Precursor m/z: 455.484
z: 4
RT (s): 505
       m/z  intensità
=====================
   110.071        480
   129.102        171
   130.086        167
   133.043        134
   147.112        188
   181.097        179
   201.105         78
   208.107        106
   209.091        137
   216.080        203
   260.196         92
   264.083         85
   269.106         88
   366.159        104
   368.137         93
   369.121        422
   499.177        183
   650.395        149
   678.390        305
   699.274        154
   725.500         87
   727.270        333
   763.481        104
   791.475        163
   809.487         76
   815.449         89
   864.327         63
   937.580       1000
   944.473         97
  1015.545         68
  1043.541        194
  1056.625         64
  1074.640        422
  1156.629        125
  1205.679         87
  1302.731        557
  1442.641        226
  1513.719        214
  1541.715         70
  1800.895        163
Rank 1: QPC[Carbamidomethyl]MPMHPDRPLVIK, 99%
Monoisotopic mass: 1817.9103 Da; Intensity explained: 72%; Bonds covered: 7 of 14; Observed mass: 1817.907 Da; Order taken from the database: Q1-M4, P8-D9, R10-V13
Fragment matches: 110.071 -> imm(H), 129.102 -> y1-H2O, 130.086 -> y1-NH3, 133.043 -> imm(C(cam)), 147.112 -> y1, 208.107 -> b2-H2O, 209.091 -> b2-NH3, 260.196 -> y2, 269.106 -> int. MH, 366.159 -> int. PMH, 368.137 -> b3-H2O, 369.121 -> b3-NH3, 499.177 -> b4-H2O, 678.390 -> int. PDRPLV, 725.500 -> y6, 727.270 -> b6-H2O, 864.327 -> b7-H2O, 937.580 -> y8, 1056.625 -> y9-H2O, 1074.640 -> y9, 1205.679 -> y10, 1302.731 -> y11, 1442.641 -> b12-H2O, 1541.715 -> b13-H2O

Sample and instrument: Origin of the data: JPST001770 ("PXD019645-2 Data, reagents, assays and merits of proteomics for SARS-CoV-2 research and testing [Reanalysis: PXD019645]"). Digestion: trypsin. The spectra were recorded on Orbitrap Fusion Lumos.